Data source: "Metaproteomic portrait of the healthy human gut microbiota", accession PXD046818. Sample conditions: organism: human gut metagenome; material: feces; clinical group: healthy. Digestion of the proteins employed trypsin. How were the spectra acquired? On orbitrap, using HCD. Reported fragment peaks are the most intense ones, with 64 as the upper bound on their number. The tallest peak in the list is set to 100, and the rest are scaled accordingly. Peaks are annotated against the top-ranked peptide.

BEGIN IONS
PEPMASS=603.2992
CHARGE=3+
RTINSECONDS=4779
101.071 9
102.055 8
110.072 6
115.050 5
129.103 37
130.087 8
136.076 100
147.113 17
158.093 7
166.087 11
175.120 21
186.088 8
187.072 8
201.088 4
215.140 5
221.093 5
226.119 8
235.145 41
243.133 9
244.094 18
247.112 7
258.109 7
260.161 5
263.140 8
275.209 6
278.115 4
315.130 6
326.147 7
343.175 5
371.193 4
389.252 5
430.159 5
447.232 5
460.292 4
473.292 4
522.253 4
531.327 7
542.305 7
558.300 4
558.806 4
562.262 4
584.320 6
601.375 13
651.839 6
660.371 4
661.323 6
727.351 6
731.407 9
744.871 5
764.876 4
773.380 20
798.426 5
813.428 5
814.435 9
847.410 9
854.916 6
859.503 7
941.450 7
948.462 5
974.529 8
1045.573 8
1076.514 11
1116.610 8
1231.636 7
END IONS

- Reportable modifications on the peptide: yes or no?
  Modifications to report: none.

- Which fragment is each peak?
  y1 at 147.113 | y2 at 275.209 | y3 at 389.252 | y4 at 460.292 | y5 at 531.327 | y6 at 660.371 | y7 at 731.407 | y8 at 859.503 | y9 at 974.529 | y10 at 1045.573 | y11 at 1116.610 | y11^2 at 558.806 | y12 at 1231.636 | y13^2 at 651.839 | y15^2 at 744.871 | y16^2 at 773.380 | y17^2 at 854.916 | b2 at 263.140 | y1-H2O at 129.103 | y1-NH3 at 130.087 | y16-NH3^2 at 764.876 | a2 at 235.145 | GG internal at 115.050 | AN-CO internal at 158.093 | AN internal at 186.088 | GE internal at 187.072 | EA internal at 201.088 | YG internal at 221.093 | GGE internal at 244.094 | GEA internal at 258.109 | YGG internal at 278.115 | GGEA internal at 315.130 | imm. E at 102.055 | imm. Y at 136.076

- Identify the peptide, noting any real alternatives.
  #1 VYGGEADAADKAEAANKK 0.99

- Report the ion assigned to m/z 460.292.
  You are looking at y4 at m/z 460.292, which corresponds to the last 4 residues (ANKK), charge 1+.